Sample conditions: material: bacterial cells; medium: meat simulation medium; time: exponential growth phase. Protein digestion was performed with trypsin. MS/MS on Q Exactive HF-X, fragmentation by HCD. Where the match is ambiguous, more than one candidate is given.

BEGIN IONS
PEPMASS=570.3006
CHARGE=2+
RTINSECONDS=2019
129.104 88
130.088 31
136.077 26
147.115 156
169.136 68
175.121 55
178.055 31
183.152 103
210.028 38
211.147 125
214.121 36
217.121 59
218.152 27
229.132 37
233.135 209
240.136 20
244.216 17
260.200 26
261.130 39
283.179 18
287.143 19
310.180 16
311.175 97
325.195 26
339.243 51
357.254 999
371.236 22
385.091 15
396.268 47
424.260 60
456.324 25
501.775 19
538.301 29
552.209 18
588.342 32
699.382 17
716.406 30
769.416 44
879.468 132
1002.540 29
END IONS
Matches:
1. M[Oxidation]IYQEQLAK (99%)
Chemical formula: C50H82N12O16S
Intensity explained: 28%
Cleavages seen: 5 of 8
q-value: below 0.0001
Order not fixed by the main ion series: M1-I2, E5-L7
Peak assignments:
a_2: 233.135
y_1: 147.115
y_7: 879.468
y_1-H2O: 129.104
b_2: 261.130
y_5: 588.342
y_1-NH3: 130.088
y_6: 716.406
precursor-CH4SO++: 538.301
y_2: 218.152
immonium Y: 136.077
y_6-NH3: 699.382